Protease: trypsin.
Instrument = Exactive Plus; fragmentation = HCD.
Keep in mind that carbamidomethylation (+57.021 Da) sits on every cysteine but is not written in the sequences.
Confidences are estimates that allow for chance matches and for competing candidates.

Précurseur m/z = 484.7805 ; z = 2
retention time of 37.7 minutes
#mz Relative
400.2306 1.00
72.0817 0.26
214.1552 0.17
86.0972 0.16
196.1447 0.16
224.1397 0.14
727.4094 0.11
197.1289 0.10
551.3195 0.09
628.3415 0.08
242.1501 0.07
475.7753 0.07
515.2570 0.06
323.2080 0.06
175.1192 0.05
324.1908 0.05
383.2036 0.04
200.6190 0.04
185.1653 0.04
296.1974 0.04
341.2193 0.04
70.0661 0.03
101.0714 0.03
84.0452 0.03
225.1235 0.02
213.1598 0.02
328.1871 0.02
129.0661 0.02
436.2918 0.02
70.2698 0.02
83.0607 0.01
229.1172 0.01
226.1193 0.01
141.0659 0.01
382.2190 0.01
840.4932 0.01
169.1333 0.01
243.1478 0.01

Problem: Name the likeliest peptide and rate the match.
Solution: QLVLDPGAR
ID confidence: high, 99%

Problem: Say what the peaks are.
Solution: imm. P 70.0661 | imm. V 72.0817 | imm. Q-17 84.0452 | imm. L/I 86.0972 | a1 101.0714 | int(GA) 129.0661 | y1 175.1192 | int(LV-28) 185.1653 | y4^2 200.6190 | int(LV) 213.1598 | a2 214.1552 | b2-18 224.1397 | b2-17 225.1235 | int(PGA) 226.1193 | int(LD) 229.1172 | b2 242.1501 | b3-18 323.2080 | b3-17 324.1908 | int(VLD) 328.1871 | b3 341.2193 | y4-18 382.2190 | y4-17 383.2036 | y4 400.2306 | b4-18 436.2918 | p-18^2 475.7753 | y5 515.2570 | b5-18 551.3195 | y6 628.3415 | y7 727.4094 | y8 840.4932

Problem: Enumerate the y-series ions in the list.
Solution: y1, y4, y5, y6, y7 and y8.

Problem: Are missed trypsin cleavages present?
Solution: It has none.

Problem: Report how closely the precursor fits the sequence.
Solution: Error in ppm: +1.4 (calculated m/z 484.7798).